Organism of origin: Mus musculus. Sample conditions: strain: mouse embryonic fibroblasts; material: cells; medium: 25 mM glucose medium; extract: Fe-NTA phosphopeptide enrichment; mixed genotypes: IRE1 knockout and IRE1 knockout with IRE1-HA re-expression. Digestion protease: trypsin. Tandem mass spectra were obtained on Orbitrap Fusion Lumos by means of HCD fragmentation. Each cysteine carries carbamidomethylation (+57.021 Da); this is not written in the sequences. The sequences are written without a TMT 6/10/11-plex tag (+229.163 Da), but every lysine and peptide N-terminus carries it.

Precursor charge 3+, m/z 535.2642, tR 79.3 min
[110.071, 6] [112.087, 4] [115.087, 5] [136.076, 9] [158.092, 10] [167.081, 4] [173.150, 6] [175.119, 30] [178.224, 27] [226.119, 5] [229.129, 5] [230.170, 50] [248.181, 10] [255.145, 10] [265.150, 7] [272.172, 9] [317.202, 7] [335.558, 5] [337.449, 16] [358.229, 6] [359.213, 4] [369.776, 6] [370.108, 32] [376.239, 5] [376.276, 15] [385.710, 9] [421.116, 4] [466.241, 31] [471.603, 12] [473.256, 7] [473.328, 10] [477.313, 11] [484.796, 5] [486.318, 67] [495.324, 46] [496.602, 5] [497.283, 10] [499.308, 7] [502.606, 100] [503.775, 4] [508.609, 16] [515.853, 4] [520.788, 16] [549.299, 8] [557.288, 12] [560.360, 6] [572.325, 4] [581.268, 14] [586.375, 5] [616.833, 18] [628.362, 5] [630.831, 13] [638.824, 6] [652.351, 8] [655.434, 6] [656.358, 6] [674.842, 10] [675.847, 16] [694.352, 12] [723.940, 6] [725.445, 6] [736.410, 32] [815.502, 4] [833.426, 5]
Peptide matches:
#1 SNS[+79.9663]GVRLDGYAR [80%]
#2 S[+79.9663]NSGVRLDGYAR [20%]
Matched peaks (top candidate): [(112.087, "R-NH3 immonium"), (136.076, "Y immonium"), (158.092, "y1-NH3"), (175.119, "y1"), (229.129, "y2-NH3"), (230.170, "tag ion"), (317.202, "b1"), (466.241, "y4"), (502.606, "precursor-H3PO4^3"), (503.775, "y9^2"), (520.788, "b8-H3PO4^2"), (549.299, "b9-H3PO4^2"), (557.288, "b4-H3PO4"), (581.268, "y5"), (630.831, "b10-H3PO4^2"), (656.358, "b5-H3PO4"), (694.352, "y6"), (833.426, "y7-NH3")]